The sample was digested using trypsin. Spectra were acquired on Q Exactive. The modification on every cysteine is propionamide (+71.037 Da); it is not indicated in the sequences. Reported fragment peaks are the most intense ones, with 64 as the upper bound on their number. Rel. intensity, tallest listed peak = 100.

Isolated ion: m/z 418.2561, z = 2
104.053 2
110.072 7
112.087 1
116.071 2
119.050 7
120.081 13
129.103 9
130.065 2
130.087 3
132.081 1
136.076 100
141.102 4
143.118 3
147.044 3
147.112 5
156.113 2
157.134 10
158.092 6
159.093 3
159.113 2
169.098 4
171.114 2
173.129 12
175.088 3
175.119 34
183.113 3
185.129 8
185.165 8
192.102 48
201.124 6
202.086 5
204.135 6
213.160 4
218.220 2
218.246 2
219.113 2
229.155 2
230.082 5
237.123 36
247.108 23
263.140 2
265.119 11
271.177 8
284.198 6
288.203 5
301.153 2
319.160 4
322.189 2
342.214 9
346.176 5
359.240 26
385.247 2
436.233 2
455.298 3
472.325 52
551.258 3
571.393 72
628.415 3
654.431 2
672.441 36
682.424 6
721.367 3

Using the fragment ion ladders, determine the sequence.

Given a precursor m/z of 418.2561 and a charge of 2+, the neutral mass equals 834.498 Da.

y series, reading in from the C-terminus, initial value water plus a proton (19.018):
y1 175.119: +156.101 = R
y2 288.203: +113.084 = L/I
y3 359.240: +71.037 = A
y4 472.325: +113.085 = L/I
y5 571.393: +99.068 = V
y6 672.441: +101.048 = T
How far from the last y ion to MH+? 163.06 = Y

Peptide: YTVIALR | calculated mass: 834.496 Da. The ladders do not distinguish L from I.

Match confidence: almost certain, 99%
Peaks accounted for: 175.119 (y1) | 288.203 (y2) | 359.240 (y3) | 472.325 (y4) | 571.393 (y5) | 672.441 (y6) | 265.119 (b2) | 158.092 (y1-NH3) | 271.177 (y2-NH3) | 342.214 (y3-NH3) | 455.298 (y4-NH3) | 654.431 (y6-H2O) | 247.108 (b2-H2O) | 346.176 (b3-H2O) | 237.123 (a2) | 157.134 (internal-IA-CO) | 173.129 (internal-TV-CO) | 183.113 (internal-TV-H2O) | 185.129 (internal-IA) | 185.165 (internal-VI-CO) | 201.124 (internal-TV) | 213.160 (internal-VI) | 284.198 (internal-VIA) | 385.247 (internal-TVIA) | 112.087 (imm(R-NH3)) | 136.076 (imm(Y))